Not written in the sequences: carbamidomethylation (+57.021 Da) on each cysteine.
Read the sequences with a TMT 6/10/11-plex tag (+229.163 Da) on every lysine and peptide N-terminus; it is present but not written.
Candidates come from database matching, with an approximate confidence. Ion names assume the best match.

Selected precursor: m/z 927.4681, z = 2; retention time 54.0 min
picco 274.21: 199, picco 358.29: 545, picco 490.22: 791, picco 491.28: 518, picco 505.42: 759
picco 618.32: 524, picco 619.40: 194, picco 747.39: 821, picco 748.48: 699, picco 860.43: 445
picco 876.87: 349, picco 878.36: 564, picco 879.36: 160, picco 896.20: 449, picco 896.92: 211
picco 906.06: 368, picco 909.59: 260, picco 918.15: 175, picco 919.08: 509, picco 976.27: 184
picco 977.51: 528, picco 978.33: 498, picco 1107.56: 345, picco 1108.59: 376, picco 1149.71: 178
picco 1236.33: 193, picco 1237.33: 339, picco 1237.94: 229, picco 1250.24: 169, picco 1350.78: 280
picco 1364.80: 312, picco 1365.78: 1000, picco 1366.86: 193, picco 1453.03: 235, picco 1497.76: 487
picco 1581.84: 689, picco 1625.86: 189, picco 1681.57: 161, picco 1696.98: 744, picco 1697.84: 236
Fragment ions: y2 +VR (274.21), y4 +SE (490.22), y9 (976.27), y10 +M (1107.56), y11 +E (1236.33), b1 +Q (358.29), b2 +F (505.42), b3 +I (618.32), b4 +E (747.39), b5 +M (878.36), b6 +V (977.51), b10 (1364.80), b5-18 (860.43), parent-18(2+) (918.15), b3 13C (619.40), b5 13C (879.36)
Possible peptides:
  QFIEMVNGTDSEVR | secure, 99%
Mods: only the fixed ones
Molecular formula: C76[13C]4H129N20[15N]O27S
Monoisotopic mass: 1852.9192 Da
Mass error: +1.3 ppm
Explained intensity: 42%
Backbone bonds with an ion: 8 of 13
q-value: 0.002
Precursor neutral mass: 1852.922 Da
Residues whose order the peaks leave open: N7-D10, S11-E12, V13-R14

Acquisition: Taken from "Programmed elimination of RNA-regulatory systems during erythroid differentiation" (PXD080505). The study covers Homo sapiens and Mus musculus. Enzymatic digestion was performed using trypsin. The peptide ions were fragmented by CID. Low-resolution MS/MS; allow 0.5 m/z on fragment masses.